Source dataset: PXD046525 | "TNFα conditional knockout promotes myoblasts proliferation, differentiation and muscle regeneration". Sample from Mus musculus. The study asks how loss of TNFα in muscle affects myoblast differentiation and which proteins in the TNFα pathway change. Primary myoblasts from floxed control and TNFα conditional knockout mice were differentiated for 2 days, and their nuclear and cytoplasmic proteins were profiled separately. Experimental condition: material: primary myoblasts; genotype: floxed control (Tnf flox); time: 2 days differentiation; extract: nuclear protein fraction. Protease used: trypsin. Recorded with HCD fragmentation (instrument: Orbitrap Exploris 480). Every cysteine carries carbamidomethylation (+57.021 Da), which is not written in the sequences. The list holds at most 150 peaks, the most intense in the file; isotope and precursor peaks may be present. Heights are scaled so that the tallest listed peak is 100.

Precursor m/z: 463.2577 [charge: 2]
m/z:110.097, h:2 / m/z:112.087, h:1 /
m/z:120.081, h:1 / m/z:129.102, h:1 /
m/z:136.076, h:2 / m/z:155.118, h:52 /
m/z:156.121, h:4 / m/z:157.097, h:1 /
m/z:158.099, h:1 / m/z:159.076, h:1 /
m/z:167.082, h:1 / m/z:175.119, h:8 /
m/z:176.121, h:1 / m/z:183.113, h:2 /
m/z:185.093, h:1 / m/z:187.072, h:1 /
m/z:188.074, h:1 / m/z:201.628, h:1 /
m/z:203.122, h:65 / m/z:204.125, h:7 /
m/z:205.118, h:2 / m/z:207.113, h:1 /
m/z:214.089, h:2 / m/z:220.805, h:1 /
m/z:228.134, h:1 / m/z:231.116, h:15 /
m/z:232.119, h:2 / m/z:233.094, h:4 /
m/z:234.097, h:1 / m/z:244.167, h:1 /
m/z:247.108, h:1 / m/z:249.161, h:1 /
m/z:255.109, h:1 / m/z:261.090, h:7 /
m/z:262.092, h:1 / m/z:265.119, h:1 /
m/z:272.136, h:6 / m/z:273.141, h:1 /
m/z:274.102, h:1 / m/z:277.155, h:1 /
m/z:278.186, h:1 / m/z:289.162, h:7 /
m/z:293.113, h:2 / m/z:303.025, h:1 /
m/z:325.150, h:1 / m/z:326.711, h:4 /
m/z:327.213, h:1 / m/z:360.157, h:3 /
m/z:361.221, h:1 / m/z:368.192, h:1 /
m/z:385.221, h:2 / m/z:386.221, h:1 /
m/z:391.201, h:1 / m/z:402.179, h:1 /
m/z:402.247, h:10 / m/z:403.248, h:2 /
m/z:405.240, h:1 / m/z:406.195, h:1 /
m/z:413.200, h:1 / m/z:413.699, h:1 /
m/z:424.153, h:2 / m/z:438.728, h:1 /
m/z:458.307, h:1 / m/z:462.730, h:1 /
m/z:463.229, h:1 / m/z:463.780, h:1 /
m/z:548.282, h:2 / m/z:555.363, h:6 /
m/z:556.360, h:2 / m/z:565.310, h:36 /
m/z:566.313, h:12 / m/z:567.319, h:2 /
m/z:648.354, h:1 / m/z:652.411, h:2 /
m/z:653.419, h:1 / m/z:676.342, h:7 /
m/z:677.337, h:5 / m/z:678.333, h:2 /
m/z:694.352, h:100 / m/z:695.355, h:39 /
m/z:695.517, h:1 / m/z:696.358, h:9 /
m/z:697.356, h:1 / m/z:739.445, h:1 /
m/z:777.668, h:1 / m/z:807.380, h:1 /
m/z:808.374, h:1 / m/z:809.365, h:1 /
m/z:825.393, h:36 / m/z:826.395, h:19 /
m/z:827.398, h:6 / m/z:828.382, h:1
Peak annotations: 175.119 = y1, 458.307 = y4, 555.363 = y5, 278.186 = y5++, 652.411 = y6, 326.711 = y6++, 739.445 = y7, 187.072 = b2, 274.102 = b3, 361.221 = y7-H2O++, 159.076 = a2, 112.087 = imm R-NH3, 176.121 = y1 isotope, 327.213 = y6++ isotope, 653.419 = y6 isotope
Best match: ADSPPAVIR
Chance of being right: 0.90
Also possible: none
Calculated monoisotopic mass: 924.5029 Da | Precursor error: -2.2 ppm | Share of listed intensity explained: 6% | Bond coverage: 5 of 8 | Protein: Nascent polypeptide-associated complex subunit alpha, muscle-specific form (Naca, P70670) | Location: 563-571 | Taxon: Mus musculus | Neutral mass: 924.501 Da | Order not fixed by the main ion series: A1-D2, A6-I8
Further peaks fit a co-eluting peptide: VMEYINR (2+), giving 231.116 = b2, 289.162 = y2, 360.157 = b3, 402.247 = y3, 565.310 = y4, 694.352 = y5, 825.393 = y6